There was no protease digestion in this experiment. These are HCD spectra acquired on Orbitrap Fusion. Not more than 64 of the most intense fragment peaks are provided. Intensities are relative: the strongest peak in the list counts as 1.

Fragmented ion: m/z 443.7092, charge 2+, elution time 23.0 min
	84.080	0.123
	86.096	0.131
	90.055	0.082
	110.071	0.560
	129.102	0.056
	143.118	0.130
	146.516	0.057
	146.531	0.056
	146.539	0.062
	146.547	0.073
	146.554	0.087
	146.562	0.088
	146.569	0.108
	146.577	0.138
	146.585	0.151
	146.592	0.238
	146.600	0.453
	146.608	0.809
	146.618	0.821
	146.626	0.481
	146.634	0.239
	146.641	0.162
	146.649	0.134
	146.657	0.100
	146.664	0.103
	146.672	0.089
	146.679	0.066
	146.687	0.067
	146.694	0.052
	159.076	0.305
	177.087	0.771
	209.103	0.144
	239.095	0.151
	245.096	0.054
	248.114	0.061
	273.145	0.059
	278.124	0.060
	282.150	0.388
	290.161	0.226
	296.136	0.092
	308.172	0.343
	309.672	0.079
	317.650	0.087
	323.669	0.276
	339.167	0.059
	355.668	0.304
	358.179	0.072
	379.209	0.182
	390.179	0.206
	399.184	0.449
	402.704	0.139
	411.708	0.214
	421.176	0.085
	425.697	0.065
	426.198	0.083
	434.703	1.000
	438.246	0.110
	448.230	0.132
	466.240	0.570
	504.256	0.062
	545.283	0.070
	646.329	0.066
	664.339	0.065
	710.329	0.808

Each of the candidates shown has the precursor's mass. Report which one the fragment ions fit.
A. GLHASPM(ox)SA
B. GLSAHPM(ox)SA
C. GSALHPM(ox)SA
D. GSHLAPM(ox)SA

A, sequence GLHASPM(ox)SA. Compare the matched b and y ions: 10 for A, 8 for B, 8 for C and 8 for D.

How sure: 0.99
Annotated peaks:
mz,ion
434.703,precursor-H2O^2
710.329,b(7)
177.087,y(2)
466.240,b(5)
110.071,H immonium
399.184,b(8)^2
282.150,b(6)^2
308.172,b(3)
159.076,y(2)-H2O
355.668,b(7)^2
290.161,b(3)-H2O
411.708,precursor-CH4SO^2
390.179,b(8)-H2O^2
379.209,b(4)
209.103,int. HA
448.230,b(5)-H2O
86.096,L/I immonium
143.118,a(2)
438.246,a(5)
296.136,int. HAS
421.176,y(4)
90.055,y(1)
545.283,b(6)-H2O
646.329,b(7)-CH4SO
278.124,int. HAS-H2O
273.145,b(6)-H2O^2
245.096,int. PM(ox)